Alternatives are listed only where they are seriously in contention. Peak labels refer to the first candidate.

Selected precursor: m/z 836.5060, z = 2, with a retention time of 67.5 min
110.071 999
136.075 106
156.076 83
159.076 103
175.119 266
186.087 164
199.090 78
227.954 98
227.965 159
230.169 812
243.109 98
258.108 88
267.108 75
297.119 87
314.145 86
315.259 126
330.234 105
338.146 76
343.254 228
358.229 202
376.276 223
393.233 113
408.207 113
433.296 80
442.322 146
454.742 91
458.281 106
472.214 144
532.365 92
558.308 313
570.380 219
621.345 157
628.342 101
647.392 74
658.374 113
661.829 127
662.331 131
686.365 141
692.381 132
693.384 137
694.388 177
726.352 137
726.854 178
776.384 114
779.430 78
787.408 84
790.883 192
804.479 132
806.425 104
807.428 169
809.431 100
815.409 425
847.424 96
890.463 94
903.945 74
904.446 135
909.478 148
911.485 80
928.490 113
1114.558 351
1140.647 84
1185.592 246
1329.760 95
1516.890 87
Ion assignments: 230.169 = cleaved tag, 315.259 = a1, 343.254 = b1, 376.276 = y1, 433.296 = y2, 442.322 = b2, 532.365 = y3, 570.380 = b3, 647.392 = y4, 1140.647 = b8, 1329.760 = y10
Top hit: [+229.1629]-IVQVQIDDVGK[+229.1629] (prob. 0.90)
Modifications: a TMT 6/10/11-plex tag on the N-terminus and a TMT 6/10/11-plex tag on K11
Formula: C69[13C]8H132N16[15N]2O22
Explained intensity: 21%
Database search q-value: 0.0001
Order not shown by the fragments: V4-D7

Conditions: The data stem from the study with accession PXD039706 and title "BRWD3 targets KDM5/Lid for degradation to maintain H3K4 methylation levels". The sample is from Drosophila melanogaster. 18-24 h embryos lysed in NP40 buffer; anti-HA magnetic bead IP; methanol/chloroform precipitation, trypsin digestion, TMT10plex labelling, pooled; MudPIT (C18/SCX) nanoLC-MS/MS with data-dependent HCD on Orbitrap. Sample conditions: material: embryos; time: 18-24 h after egg laying; extract: anti-HA immunoprecipitation; mixed conditions: BRWD3-HA IP and Oregon-R control IP, 3 replicates each. For digestion, trypsin was used. Fragment spectra were generated by HCD and measured on Orbitrap Fusion.